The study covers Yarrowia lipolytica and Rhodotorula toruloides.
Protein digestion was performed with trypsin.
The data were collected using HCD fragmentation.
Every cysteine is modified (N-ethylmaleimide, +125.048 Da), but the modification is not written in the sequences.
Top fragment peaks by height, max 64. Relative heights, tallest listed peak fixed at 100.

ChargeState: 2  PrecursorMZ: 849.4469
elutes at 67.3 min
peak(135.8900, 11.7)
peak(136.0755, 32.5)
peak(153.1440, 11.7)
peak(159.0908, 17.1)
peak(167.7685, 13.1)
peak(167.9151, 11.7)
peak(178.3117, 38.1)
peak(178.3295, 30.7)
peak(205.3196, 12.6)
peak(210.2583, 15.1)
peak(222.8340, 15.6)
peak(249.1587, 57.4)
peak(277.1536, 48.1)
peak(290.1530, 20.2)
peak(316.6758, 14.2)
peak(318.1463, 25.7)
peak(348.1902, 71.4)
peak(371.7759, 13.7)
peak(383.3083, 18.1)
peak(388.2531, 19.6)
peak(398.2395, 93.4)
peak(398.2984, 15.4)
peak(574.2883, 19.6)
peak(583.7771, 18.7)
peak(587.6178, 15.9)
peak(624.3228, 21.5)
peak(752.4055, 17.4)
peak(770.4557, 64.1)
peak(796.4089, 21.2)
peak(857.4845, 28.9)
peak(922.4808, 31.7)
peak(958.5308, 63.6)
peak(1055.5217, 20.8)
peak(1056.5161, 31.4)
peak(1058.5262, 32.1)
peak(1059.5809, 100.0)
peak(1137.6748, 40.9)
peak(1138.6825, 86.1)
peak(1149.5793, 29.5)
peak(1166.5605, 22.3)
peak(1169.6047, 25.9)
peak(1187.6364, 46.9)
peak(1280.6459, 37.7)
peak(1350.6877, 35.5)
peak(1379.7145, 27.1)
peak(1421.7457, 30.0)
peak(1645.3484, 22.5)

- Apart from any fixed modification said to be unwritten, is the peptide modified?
  No, nothing to report.

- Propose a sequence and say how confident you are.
  LYAYQTTSPWVQIK (99%)

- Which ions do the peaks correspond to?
  136.08 (Y immonium), 159.09 (W immonium), 249.16 (a2), 277.15 (b2), 348.19 (b3), 388.25 (y3), 770.46 (y6), 857.48 (y7), 958.53 (y8), 1059.58 (y9), 1187.64 (y10), 1350.69 (y11), 1421.75 (y12)

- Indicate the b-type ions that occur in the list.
  b2 and b3.

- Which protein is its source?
  mannose-1-phosphate guanylyltransferase (Rt10032_c13g5028, A0A511KKW9, Rhodotorula toruloides), residues 646 to 659 (other genes whose proteins hold it: 3).

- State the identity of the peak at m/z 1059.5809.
  Assignment for m/z 1059.5809: y9, i.e. the last 9 residues (TTSPWVQIK), charge 1+.

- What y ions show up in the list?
  y3, y6, y7, y8, y9, y10, y11 and y12.